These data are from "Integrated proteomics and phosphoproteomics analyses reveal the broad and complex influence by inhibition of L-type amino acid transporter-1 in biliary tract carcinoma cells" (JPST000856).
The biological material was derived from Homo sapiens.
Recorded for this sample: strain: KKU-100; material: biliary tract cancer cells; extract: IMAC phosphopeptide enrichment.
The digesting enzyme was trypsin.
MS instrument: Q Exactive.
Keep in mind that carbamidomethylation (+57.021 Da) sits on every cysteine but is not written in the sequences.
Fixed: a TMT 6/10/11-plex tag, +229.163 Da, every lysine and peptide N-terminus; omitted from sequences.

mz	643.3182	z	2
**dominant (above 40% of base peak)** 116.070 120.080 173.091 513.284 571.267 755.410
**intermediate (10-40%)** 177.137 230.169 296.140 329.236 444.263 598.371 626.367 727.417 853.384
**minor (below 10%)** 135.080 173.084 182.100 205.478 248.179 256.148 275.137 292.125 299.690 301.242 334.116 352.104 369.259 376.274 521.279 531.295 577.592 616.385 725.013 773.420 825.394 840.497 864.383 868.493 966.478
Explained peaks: 116.070 [y1], 173.091 [y2], 329.236 [b1], 444.263 [b2], 853.384 [b5], 966.478 [b6], 513.284 [b3-98], 626.367 [b4-98], 755.410 [b5-98], 868.493 [b6-98], 301.242 [a1], 825.394 [a5], 120.080 [immonium F], 230.169 [cleaved tag]
Candidate peptides:
1) VDS(ph)IELFGP (99%)
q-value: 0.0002; Organism: Homo sapiens; Measured neutral mass: 1284.622 Da; Residues whose order the peaks leave open: S3-E5